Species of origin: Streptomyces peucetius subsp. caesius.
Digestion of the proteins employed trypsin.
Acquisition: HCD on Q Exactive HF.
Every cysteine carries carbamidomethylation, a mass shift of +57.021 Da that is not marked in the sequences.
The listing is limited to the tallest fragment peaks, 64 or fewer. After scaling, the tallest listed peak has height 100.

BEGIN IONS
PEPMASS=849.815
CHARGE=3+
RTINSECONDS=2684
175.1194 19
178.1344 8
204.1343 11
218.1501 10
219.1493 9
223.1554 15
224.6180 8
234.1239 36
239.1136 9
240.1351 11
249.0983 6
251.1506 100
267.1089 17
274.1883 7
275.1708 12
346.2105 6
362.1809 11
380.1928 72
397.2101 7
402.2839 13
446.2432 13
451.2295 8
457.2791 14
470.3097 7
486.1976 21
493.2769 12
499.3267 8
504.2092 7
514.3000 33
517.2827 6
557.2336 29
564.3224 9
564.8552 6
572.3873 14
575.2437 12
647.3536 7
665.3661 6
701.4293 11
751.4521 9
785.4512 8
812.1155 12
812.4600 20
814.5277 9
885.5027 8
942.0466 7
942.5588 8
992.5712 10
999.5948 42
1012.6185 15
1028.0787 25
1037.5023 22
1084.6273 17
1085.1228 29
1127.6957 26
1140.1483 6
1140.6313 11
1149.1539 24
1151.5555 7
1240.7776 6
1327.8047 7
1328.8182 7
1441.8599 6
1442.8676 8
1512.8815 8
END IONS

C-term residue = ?
Arginine [R].

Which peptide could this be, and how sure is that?
IHEIATIEQANSIKGQLEAVKVR
Probability: 99%
Not ruled out: n/a

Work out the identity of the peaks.
251.15: b2, 380.19: b3, 999.59: y9, 1085.12: y20++ 13C, 1127.70: y10, 1028.08: y19++, 1149.15: y21++, 812.46: y15-NH3++, 175.12: y1, 267.11: int HE, 1084.63: y20++, 223.16: a2, 572.39: y5, 402.28: y3, 493.28: b4, 812.12: y22+++, 1140.63: y21-NH3++, 701.43: y6, 362.18: b3-H2O, 992.57: y18++, 564.32: b5, 814.53: y7, 239.11: int HE-CO, 885.50: y16++, 1512.88: y14, 942.56: y8, 1442.87: y13 13C, 451.23: int HEIA, 274.19: y2, 1328.82: y12 13C, 1327.80: y12, 647.35: b6-H2O, 942.05: y17++, 665.37: b6, 1441.86: y13, 1240.78: y11, 249.10: int HE-H2O, 1140.15: y21-H2O++